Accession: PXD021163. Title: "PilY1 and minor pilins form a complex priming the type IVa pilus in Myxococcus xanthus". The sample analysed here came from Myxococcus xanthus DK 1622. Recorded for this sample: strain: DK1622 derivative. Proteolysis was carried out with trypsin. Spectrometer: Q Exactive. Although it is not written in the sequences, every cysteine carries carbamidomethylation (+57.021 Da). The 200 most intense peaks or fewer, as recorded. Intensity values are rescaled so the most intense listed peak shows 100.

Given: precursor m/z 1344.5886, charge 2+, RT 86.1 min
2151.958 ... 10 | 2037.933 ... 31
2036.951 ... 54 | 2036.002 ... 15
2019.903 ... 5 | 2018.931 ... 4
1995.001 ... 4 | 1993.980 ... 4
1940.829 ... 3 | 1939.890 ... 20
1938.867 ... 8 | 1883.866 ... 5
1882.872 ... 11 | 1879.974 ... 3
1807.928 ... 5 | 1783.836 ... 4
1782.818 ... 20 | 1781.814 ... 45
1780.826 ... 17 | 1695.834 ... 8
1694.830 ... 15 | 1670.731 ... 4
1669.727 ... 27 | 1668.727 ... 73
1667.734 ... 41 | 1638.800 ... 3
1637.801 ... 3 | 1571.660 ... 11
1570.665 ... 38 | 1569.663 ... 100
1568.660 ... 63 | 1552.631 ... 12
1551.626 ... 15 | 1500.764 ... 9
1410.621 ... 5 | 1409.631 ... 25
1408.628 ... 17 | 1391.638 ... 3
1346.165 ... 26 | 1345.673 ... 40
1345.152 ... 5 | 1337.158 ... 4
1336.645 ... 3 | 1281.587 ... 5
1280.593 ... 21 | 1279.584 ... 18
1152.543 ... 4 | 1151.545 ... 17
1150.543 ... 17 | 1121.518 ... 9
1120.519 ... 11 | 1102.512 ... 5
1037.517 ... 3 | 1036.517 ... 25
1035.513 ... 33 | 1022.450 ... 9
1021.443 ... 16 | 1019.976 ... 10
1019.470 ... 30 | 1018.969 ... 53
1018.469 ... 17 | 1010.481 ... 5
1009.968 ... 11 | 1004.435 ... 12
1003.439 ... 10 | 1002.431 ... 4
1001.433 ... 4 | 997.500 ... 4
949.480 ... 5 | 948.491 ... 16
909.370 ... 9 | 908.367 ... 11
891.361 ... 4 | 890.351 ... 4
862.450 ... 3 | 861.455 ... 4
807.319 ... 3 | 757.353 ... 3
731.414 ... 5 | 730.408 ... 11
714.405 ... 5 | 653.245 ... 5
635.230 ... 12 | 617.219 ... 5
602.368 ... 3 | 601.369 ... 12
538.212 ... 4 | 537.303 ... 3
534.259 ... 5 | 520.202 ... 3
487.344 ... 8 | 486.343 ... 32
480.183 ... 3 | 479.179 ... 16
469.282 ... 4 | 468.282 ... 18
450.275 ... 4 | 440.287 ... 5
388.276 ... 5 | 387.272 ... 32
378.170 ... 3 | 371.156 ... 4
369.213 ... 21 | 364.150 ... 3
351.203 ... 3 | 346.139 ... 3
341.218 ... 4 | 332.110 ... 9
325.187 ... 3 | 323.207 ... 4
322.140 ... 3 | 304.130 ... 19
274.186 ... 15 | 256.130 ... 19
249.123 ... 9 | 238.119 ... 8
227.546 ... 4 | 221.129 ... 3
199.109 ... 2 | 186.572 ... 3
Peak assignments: {"274.186": "y2", "387.272": "y3", "486.343": "y4", "601.369": "y5", "730.408": "y6", "861.455": "y7", "948.491": "y8", "1035.513": "y9", "1150.543": "y10", "1279.584": "y11", "1408.628": "y12", "1568.660": "y13", "1667.734": "y14", "1780.826": "y15", "1938.867": "y17", "1018.469": "y18^2", "322.140": "b3", "538.212": "b5", "653.245": "b6", "807.319": "b8", "908.367": "b9", "1021.443": "b10", "1120.519": "b11", "1551.626": "y13-NH3", "2018.931": "y18-NH3", "1009.968": "y18-NH3^2", "304.130": "b3-H2O", "520.202": "b5-H2O", "635.230": "b6-H2O", "890.351": "b9-H2O", "1003.439": "b10-H2O", "1102.512": "b11-H2O", "221.129": "int. FT-CO", "238.119": "int. PGT-H2O", "249.123": "int. FT", "256.130": "int. PGT", "332.110": "int. TDD", "346.139": "int. FTD-H2O", "364.150": "int. FTD", "369.213": "int. PGTL", "371.156": "int. DPGT", "468.282": "int. PGTLV", "479.179": "int. FTDD", "388.276": "y3 13C", "469.282": "int. PGTLV 13C", "480.183": "int. FTDD 13C", "487.344": "y4 13C", "602.368": "y5 13C", "731.414": "y6 13C", "891.361": "b9-H2O 13C", "909.370": "b9 13C", "1004.435": "b10-H2O 13C", "1022.450": "b10 13C", "1036.517": "y9 13C", "1037.517": "y9 13C2", "1121.518": "b11 13C", "1151.545": "y10 13C", "1152.543": "y10 13C2", "1280.593": "y11 13C", "1281.587": "y11 13C2", "1409.631": "y12 13C", "1552.631": "y13-NH3 13C", "1569.663": "y13 13C", "1570.665": "y13 13C2", "1571.660": "y13 13C3", "1668.727": "y14 13C", "1669.727": "y14 13C2", "1670.731": "y14 13C3"}
Best match: SSFTDDPGTLVCEEDSSMEDVLVR 99%
Modified residues: only the fixed ones | Chemical formula: C110H174N28O46S2 | Backbone bonds with an ion: 19 of 23 | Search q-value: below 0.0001 | Measured neutral mass: 2687.163 Da | Residues the ladder does not order: S1-F3, T4-D5, V23-R24